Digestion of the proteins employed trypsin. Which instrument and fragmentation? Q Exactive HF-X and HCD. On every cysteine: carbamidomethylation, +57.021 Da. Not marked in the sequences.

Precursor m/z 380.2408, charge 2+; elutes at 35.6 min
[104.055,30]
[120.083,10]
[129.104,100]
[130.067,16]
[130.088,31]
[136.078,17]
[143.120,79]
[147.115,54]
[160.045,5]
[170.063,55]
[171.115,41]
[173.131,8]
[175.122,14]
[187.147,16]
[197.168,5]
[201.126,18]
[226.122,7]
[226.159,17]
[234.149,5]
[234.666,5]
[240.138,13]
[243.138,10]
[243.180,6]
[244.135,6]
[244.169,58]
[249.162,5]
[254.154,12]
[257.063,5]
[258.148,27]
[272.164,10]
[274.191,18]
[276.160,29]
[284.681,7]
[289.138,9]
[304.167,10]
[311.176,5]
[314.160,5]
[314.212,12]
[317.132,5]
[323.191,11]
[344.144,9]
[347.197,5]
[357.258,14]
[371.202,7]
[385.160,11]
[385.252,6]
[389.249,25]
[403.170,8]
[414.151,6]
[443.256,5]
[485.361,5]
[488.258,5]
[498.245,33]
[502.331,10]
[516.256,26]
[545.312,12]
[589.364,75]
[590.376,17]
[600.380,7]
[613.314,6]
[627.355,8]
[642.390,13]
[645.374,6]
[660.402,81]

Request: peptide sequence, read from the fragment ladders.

Precursor record: m/z 380.2408 | charge 2+ | neutral mass 758.467 Da.

From the C-terminus, the y series, with water plus one proton (19.018) as its origin:
y1 147.115: +128.097 = K
y2 276.160: +129.045 = E
y3 389.249: +113.089 = L/I
y4 502.331: +113.082 = L/I
y5 589.364: +87.033 = S
y6 660.402: +71.038 = A
Intact peptide (MH+) less the final y ion: 99.07 = V

b series | from N-terminus | start H+ (1.007):
b2 171.115: +170.108 = possibly A + V, or G + L/I (order not shown)
b3 258.148: +87.033 = S

For the matched peptide, VASLLEK, the calculated mass is 758.454 Da. The mass differences alone cannot distinguish L from I.

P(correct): 95%
Interpreted peaks: 129.104 (y1-H2O+); 660.402 (y6+); 143.120 (a2+); 589.364 (y5+); 147.115 (y1+); 171.115 (b2+); 130.088 (y1-NH3+); 276.160 (y2+); 258.148 (b3+); 389.249 (y3+); 240.138 (b3-H2O+); 642.390 (y6-H2O+); 254.154 (int ASL-H2O); 314.212 (int SLL); 272.164 (int ASL); 502.331 (y4+); 385.252 (int ASLL); 443.256 (int SLLE)